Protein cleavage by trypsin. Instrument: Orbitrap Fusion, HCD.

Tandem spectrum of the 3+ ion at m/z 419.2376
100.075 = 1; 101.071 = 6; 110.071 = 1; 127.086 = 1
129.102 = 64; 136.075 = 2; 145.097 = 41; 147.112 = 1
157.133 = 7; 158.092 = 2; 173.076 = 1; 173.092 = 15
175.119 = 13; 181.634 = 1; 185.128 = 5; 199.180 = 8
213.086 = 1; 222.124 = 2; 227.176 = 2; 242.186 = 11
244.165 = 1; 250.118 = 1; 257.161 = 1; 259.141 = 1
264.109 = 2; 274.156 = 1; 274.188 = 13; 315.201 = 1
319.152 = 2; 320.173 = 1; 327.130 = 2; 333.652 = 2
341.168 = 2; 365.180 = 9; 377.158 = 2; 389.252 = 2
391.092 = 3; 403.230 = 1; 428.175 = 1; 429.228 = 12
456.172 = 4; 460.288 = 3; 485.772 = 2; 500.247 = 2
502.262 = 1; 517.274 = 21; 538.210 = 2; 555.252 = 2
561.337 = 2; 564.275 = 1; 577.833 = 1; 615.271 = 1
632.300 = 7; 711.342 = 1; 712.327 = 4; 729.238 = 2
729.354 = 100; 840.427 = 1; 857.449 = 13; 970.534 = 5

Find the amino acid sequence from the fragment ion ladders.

Charge 3+ and m/z 419.2376 put the neutral mass of the precursor at 1254.691 Da.

y fragments, read from the C-terminus, starting with one water and one proton (19.018):
y1 175.119: +156.101 = R
y2 274.188: +99.069 = V
y3 403.230: +129.042 = E
y4 517.274: +114.044 = N
y5 632.300: +115.026 = D
y6 729.354: +97.054 = P
y7 857.449: +128.095 = K
y8 970.534: +113.085 = L/I
Step from the last y ion to MH+: 285.16 = a gap that could be V + W

Partial sequence: (285.16 Da)LKPDNEVR. L is written for L/I.

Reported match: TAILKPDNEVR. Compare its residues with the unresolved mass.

- TAI: calculated 285.169, observed 285.16
Its calculated mass is 1254.693 Da, and the precursor gives 1254.691.

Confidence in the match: 99%
Peaks accounted for: 175.12 y1; 274.19 y2; 403.23 y3; 517.27 y4; 259.14 y4(2+); 632.30 y5; 729.35 y6; 365.18 y6(2+); 857.45 y7; 429.23 y7(2+); 970.53 y8; 485.77 y8(2+); 577.83 y10(2+); 173.09 b2; 158.09 y1-NH3; 257.16 y2-NH3; 500.25 y4-NH3; 615.27 y5-NH3; 711.34 y6-H2O; 712.33 y6-NH3; 840.43 y7-NH3; 145.10 a2; 157.13 internal-AI-CO; 185.13 internal-AI; 199.18 internal-IL-CO; 213.09 internal-PD; 227.18 internal-IL; 242.19 internal-LK; 327.13 internal-PDN; 456.17 internal-PDNE